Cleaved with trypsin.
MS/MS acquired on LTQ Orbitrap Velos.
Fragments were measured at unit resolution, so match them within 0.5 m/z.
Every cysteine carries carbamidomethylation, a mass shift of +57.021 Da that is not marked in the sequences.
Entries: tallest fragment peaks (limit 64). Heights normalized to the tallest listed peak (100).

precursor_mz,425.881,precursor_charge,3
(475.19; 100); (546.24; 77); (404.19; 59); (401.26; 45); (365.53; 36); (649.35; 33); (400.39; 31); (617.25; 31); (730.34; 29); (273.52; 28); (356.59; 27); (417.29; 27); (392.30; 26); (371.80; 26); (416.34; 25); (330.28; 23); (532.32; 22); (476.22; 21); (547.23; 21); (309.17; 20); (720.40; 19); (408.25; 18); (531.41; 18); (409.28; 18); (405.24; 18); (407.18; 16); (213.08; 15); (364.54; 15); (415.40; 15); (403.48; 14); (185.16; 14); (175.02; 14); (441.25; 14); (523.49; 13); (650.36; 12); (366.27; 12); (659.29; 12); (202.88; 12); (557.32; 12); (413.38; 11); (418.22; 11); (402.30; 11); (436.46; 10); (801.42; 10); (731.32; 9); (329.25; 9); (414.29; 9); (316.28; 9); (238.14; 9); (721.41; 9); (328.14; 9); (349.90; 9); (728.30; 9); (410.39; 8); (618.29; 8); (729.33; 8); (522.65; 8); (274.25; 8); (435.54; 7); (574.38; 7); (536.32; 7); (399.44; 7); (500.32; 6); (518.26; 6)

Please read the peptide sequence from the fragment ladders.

The precursor appears at m/z 425.881 with charge 3+; its neutral mass is 1274.621 Da.

y series (read from the C-terminus; start 19.018, water plus a proton):
y1 175.02: +156.00 = R
y3 404.19: +229.17 = maybe D + N, or K/Q + T; order not shown
y4 475.19: +71.00 = A
y5 546.24: +71.05 = A
y6 617.25: +71.01 = A
From the final y ion to the full peptide (MH+): 658.38 = an unresolved gap

The b ladder begins at 1.007 (a proton) and is read from the N-terminus:
b2 213.08: +212.07 = maybe D + P, or L/I + V; order not shown
b3 328.14: +115.06 = D
b4 441.25: +113.11 = L/I
b 659.29: +218.04 = maybe A + F, or A + M(+15.99), or M + S; order not shown
b 730.34: +71.05 = A
b 801.42: +71.08 = A

Reading, N- to C-terminus: [212.07 Da]DL[218.04 Da]AAA[229.17 Da]R (unresolved stretches are given as masses). L stands for leucine or isoleucine, which have the same mass.

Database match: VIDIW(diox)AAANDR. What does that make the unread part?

- VI: calculated 212.152, observed 212.07
- W(diox): calculated 218.069, observed 218.04
- ND: calculated 229.070, observed 229.17
Whole peptide: calculated 1274.626 Da, measured 1274.621.

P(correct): 90%
Fragment ions: 175.02 (y1) | 404.19 (y3) | 475.19 (y4) | 546.24 (y5) | 273.52 (y5^2) | 617.25 (y6) | 309.17 (y6^2) | 532.32 (y9^2) | 213.08 (b2) | 328.14 (b3) | 441.25 (b4) | 659.29 (b5) | 330.28 (b5^2) | 730.34 (b6) | 365.53 (b6^2) | 801.42 (b7) | 401.26 (b7^2) | 185.16 (a2) | 405.24 (y3 iso1) | 476.22 (y4 iso1) | 547.23 (y5 iso1) | 618.29 (y6 iso1) | 731.32 (b6 iso1)